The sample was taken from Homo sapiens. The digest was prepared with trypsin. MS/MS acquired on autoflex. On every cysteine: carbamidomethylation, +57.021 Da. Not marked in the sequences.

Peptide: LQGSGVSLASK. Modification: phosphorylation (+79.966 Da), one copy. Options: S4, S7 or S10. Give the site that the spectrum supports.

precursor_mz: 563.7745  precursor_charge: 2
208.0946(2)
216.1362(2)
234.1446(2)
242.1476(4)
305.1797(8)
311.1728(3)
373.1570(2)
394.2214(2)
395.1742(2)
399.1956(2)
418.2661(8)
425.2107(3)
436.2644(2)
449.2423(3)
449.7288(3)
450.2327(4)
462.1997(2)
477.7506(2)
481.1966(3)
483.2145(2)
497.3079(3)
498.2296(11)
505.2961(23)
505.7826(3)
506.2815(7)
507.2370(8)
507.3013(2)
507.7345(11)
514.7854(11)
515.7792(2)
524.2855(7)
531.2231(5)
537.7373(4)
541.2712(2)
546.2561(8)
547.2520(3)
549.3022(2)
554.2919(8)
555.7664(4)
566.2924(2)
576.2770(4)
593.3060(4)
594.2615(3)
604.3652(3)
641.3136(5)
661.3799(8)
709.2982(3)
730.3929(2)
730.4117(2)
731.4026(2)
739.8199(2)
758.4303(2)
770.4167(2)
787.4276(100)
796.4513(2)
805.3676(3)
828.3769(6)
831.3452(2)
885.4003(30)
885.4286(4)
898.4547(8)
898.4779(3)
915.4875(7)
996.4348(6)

LQGS(+79.97)GVSLASK, modified at S4. The signal assigned to y5 at 505.2961, y6 at 604.3652 and y7 at 661.3799 is compatible with S4 and not with S7. Judged by y3 at 305.1797, y4 at 418.2661 and y5 at 505.2961, the fit is to S4 and not to S10.

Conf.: 0.99
Ion assignments:
y2 234.1446
y3 305.1797
y4 418.2661
y5 505.2961
y6 604.3652
y7 661.3799
y8 828.3769
y9 885.4003
y10^2 507.2370
b2 242.1476
b7 709.2982
y2-18 216.1362
y8-98 730.4117
y9-98 787.4276
y9-98^2 394.2214
y10-98 915.4875
y10-17 996.4348
y10-18^2 498.2296
b5-98 425.2107
b6-98 524.2855
parent-98^2 514.7854